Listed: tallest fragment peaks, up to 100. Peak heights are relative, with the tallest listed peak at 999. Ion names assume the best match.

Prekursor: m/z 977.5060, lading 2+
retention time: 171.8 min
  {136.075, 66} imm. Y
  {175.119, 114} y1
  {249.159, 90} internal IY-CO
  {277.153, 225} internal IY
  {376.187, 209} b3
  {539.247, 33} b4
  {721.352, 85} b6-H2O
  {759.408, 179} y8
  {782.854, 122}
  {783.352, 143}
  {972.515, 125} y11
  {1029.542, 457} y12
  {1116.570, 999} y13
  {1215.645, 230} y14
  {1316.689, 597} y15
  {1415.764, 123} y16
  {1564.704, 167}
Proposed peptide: FDIYVTVSGGGVSGQAGAIR (90%)
Formula: C86H136N24O28; Theoretical neutral mass: 1952.9956 Da; Bond coverage: 9 of 19; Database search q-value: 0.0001; Protein: Small ribosomal subunit protein uS9 (rpsI, Q88N96); Protein positions: 61-80; Taxon: Pseudomonas putida

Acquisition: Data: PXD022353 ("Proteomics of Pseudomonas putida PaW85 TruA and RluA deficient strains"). The sample was obtained from Pseudomonas putida KT2440. Conditions of this sample: strain: PaW85 (KT2440 isogenic); material: whole cells; genotype: rluA deletion; medium: M9 glucose + casamino acids; time: mid-log phase. The peptides come from proteins digested with trypsin. The measurements were made on LTQ Orbitrap XL.